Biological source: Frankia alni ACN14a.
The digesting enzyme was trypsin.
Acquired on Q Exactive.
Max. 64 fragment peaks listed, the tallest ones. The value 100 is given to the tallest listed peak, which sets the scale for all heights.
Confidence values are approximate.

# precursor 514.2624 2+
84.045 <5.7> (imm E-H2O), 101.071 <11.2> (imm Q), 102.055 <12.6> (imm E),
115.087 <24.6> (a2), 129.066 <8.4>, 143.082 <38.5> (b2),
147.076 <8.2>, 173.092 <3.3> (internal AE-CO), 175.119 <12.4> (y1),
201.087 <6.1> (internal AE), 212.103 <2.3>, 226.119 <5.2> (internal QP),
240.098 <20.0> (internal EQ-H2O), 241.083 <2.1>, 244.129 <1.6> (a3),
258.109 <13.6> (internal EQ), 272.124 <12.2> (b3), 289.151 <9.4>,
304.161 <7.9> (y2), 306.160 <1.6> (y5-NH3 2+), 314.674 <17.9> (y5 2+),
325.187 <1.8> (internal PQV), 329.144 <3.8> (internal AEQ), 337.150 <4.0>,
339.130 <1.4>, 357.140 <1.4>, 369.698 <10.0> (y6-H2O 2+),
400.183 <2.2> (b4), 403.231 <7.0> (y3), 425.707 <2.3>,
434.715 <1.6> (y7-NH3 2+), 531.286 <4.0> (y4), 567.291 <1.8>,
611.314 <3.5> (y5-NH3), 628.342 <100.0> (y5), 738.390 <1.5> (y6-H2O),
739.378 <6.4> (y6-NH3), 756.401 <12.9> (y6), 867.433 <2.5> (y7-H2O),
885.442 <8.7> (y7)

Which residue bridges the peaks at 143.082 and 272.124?
Observed difference: 129.042. Matching residue: glutamate (E). Residue mass: 129.043.

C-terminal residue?
Arginine, R.

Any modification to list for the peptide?
No, none.

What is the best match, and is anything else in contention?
{"AAEQPQVER": "99%"}

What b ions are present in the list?
b2, b3 and b4.

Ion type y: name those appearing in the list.
y1, y2, y3, y4, y5, y6 and y7.

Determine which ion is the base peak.
m/z 628.342 is labelled y5, which refers to the last 5 residues (PQVER), charge 1+.

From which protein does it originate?
Carnitine O-acetyltransferase (FRAAL1805, Q0RPS4), residues 118 to 126.